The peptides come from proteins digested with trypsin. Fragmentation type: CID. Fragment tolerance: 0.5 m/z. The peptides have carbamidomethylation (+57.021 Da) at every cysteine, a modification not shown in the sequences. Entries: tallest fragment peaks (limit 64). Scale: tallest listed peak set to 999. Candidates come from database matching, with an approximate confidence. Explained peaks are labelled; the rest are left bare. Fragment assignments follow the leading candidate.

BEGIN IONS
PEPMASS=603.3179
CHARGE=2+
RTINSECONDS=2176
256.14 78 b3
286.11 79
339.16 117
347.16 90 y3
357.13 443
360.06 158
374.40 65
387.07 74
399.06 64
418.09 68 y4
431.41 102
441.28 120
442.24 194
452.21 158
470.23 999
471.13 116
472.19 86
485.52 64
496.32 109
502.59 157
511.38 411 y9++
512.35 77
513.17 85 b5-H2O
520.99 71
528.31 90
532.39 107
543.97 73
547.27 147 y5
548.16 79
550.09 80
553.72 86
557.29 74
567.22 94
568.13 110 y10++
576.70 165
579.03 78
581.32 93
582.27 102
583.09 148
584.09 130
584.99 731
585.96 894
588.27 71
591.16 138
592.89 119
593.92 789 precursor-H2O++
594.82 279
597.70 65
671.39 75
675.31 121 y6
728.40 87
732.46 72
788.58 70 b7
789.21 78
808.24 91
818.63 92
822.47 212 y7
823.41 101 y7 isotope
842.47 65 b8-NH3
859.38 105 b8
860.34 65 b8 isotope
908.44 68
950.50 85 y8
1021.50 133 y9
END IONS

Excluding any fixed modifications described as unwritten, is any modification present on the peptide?
No, none.

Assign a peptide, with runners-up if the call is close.
1. ALAQFQEATAR, 99%